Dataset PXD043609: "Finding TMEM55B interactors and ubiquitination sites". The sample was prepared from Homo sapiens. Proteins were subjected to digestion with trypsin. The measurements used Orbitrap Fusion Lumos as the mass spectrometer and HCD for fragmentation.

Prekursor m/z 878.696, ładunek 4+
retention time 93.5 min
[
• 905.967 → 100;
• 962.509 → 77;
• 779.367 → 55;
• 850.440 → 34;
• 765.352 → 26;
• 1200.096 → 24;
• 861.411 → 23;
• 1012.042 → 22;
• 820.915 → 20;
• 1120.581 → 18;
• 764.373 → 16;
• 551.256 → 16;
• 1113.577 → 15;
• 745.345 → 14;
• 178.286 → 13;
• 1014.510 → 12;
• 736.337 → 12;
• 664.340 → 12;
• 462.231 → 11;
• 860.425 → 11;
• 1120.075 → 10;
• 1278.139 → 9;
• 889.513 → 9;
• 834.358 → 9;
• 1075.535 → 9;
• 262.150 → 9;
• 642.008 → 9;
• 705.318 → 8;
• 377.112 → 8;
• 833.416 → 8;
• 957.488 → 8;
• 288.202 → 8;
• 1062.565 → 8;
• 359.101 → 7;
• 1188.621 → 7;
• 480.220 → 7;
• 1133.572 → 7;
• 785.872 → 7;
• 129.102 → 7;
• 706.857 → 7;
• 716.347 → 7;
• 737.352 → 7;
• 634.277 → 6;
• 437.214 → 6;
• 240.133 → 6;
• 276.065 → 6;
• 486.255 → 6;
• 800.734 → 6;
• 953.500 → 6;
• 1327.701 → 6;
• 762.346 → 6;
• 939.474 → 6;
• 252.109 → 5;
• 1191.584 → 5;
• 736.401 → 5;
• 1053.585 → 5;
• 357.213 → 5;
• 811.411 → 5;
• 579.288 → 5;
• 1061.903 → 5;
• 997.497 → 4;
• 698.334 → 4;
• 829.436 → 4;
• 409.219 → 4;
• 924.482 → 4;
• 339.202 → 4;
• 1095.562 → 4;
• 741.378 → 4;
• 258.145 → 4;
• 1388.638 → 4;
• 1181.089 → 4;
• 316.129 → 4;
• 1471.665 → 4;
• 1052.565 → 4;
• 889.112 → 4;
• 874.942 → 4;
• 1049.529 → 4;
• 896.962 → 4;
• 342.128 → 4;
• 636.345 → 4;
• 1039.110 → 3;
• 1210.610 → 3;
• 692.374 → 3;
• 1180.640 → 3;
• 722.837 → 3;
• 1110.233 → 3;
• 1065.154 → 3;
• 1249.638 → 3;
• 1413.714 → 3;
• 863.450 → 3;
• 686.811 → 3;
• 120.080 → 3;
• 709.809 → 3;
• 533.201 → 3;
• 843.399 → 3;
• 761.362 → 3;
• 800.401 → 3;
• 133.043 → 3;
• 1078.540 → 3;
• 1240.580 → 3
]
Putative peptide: EKVETELQGVC[Carbamidomethyl]DTVLGLLDSHLIKEAGDAESR
ID confidence: near certain
PTMs: carbamidomethylation on C11 | Molecular formula: C148H247N41O55S | Matched intensity: 60% | Bonds covered: 23 of 31 | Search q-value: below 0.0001 | Protein: 14-3-3 protein sigma (SFN, P31947) | Species: Homo sapiens | Precursor neutral mass: 3510.755 Da | Order not fixed by the main ion series: E1-K2, T5-E6, G16-L17, S20-H21, I23-K24, G27-D28, A29-E30, S31-R32
Peak identities:
y2: 262.15
y4: 462.23
y6: 634.28
y7: 705.32
y8: 834.36
y10: 1075.54
y11: 1188.62
y13(2+): 706.86
y14(2+): 764.37
y15(2+): 820.92
y17(2+): 905.97
y18(2+): 962.51
y18(3+): 642.01
y19(2+): 1012.04
y20(2+): 1062.57
y21(2+): 1120.08
y22(2+): 1200.10
y22(3+): 800.40
y23(2+): 1249.64
y23(3+): 833.42
y24(2+): 1278.14
b2: 258.15
b3: 357.21
b4: 486.26
b6: 716.35
b7: 829.44
b8: 957.49
b9: 1014.51
b10: 1113.58
b12: 1388.64
b13(2+): 745.35
y17-H2O(2+): 896.96
y18-H2O(2+): 953.50
y22-NH3(2+): 1191.58
b2-H2O: 240.13
b3-H2O: 339.20
b6-H2O: 698.33
b8-H2O: 939.47
b10-H2O: 1095.56
b13-H2O: 1471.67
b13-H2O(2+): 736.34
b14-H2O(2+): 785.87
b22-NH3(2+): 1210.61
int(C[Carbamidomethyl]D): 276.07
int(C[Carbamidomethyl]DT-H2O): 359.10
int(C[Carbamidomethyl]DT): 377.11
immonium C(cam): 133.04
y22(3+)+i: 800.73
y21(2+)+i: 1120.58